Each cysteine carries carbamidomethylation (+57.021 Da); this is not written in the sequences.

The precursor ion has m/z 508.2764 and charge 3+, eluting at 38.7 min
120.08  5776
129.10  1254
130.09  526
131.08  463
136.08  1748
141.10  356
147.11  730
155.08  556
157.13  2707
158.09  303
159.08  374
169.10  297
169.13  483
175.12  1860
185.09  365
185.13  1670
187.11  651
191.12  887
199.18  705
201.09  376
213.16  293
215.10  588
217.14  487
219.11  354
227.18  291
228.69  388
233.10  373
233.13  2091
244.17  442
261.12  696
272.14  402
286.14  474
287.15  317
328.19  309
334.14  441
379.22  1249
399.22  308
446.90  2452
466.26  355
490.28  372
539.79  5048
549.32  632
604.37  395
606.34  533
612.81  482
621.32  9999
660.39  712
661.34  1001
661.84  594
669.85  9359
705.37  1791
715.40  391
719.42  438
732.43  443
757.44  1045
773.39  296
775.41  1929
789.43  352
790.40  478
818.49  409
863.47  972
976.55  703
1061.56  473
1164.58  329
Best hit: IAPYFRPEFLNR - 0.99
Formula: C73H107N19O17 | Theoretical neutral mass: 1521.8092 Da | Precursor error: -1.2 ppm | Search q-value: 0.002
Identified fragments: 175.12: y1; 549.32: y4; 775.41: y6; 539.79: y8++; 621.32: y9++; 669.85: y10++; 446.90: y10+++; 705.37: y11++; 185.13: b2; 158.09: y1-NH3; 272.14: y2-NH3; 1061.56: y8-NH3; 612.81: y9-NH3++; 157.13: a2; 141.10: internal AP-CO; 169.10: internal AP; 233.13: internal PY-CO; 261.12: internal PY; 661.34: internal PYFRP; 120.08: imm(F); 136.08: imm(Y)

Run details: The proteins underwent trypsin digestion. MS2 spectra: HCD, acquired on Q Exactive HF.